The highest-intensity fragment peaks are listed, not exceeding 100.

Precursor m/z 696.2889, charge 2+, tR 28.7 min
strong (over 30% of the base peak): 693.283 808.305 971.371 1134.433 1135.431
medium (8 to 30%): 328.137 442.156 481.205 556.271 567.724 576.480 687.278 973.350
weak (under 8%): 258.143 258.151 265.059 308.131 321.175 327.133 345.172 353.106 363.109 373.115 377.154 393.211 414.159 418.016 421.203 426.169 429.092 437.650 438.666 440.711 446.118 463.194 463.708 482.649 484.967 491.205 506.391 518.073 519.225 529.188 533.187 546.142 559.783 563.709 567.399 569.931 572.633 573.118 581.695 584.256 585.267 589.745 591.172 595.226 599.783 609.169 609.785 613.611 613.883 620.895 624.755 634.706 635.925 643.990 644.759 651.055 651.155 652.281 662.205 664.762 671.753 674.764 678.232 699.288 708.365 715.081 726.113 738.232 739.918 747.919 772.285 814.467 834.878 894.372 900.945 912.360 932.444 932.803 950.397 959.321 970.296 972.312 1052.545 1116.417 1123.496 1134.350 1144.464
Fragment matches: {"321.18": "y(3) +SSK", "481.21": "y(4) +C[+57.0215]", "693.28": "y(6) +PD", "808.31": "y(7) +D", "971.37": "y(8) +Y", "1134.43": "y(9) +Y", "567.72": "y(9)(2+)", "258.14": "b(3) +SGI", "421.20": "b(4) +Y", "699.29": "b(6) +YD", "463.19": "y(4)-18", "1116.42": "y(9)-18", "393.21": "a(4)", "687.28": "parent-18(2+)", "327.13": "YY internal", "373.12": "PDC[+57.0215] internal", "442.16": "YYD internal", "1135.43": "y(9) M+1"}
ID: SGIYYDPDC[+57.0215]SSK
How sure: 99%
Share of listed intensity explained: 52%
Cleavages seen: 6 of 11

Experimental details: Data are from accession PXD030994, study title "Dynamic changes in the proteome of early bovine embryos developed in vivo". In terms of species, the sample is from Bos taurus. Protein cleavage by trypsin. Acquisition was done on timsTOF Pro.